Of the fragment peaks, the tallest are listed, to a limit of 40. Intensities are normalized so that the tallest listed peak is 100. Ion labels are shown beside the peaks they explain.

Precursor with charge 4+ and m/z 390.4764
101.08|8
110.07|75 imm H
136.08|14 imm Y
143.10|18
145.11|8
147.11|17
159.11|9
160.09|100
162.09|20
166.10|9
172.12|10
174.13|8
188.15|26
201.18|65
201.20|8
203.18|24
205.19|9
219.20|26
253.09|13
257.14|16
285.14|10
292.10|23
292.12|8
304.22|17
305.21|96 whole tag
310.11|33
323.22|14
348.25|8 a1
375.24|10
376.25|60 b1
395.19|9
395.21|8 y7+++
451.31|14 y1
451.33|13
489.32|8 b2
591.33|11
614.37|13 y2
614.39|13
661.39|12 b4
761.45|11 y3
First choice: (+304.21)-AIGDHFYK(+304.21)
P(correct): 99%
Modifications: an iTRAQ 8-plex tag on the N-terminus and an iTRAQ 8-plex tag on K8
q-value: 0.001
Organism: Mus musculus
Order taken from the database: G3-D4

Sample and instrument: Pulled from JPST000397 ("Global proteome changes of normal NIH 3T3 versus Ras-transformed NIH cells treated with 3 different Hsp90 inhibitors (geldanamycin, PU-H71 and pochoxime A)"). The sample was prepared from Mus musculus. Recorded for this sample: material: cultured fibroblast cells; time: 24 h treatment; medium: DMEM with 10% fetal bovine serum; mixed in run: normal NIH-3T3 and Ras-transformed NIH-3T3 cells treated with vehicle (DMSO), geldanamycin, PU-H71 or pochoxime A. Peptides were generated by digestion with trypsin. Mass spectrometer used: TripleTOF 5600.